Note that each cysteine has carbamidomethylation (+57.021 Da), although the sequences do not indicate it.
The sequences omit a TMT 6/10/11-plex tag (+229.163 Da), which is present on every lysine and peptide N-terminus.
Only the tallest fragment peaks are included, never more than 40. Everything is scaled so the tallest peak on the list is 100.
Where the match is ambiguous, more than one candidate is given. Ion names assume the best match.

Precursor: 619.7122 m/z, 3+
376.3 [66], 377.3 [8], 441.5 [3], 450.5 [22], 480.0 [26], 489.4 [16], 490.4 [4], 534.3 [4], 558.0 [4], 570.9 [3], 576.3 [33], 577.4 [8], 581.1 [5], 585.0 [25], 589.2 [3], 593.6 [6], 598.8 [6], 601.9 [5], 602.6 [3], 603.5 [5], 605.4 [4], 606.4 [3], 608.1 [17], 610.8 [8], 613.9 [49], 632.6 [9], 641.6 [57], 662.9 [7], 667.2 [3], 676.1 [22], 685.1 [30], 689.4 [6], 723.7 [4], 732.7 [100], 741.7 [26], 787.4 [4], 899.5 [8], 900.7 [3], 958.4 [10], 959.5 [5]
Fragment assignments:
y1+ +K 376.3
y2+ +L 489.4
y3+ +S 576.3
y4+ +L 689.4
y6+ +PL 899.5
y6++ 450.5
y8++ +NT 558.0
b7+ 958.4
b7++ 480.0
b9++ +PL 585.0
b10++ +L 641.6
b11++ +S 685.1
b12++ +L 741.7
b10-H2O++ 632.6
b11-H2O++ 676.1
b12-H2O++ 732.7
prec-H2O+++ 613.9
y1+ isotope 377.3
y2+ isotope 490.4
y3+ isotope 577.4
y6+ isotope 900.7
b7+ isotope 959.5
Ranked matches:
- ALNQSNTPLLSLK (prob. 0.99)
Calculated monoisotopic mass: 1856.1137 Da; Precursor mass error: +0.6 ppm; Cleavages seen: 6 of 12; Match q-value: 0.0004; From protein: Two pore calcium channel protein 1 (Tpcn1, Q9EQJ0); Position in protein: 386-398; Taxon: Mus musculus; Observed mass: 1856.115 Da; Residues the ladder does not order: A1-S5, N6-T7, P8-L9

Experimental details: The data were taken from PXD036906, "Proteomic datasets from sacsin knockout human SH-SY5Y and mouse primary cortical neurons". The sample analysed here came from Mus musculus. Proteins were digested with trypsin. Method used for fragmentation: CID. Low-resolution MS/MS; allow 0.5 m/z on fragment masses.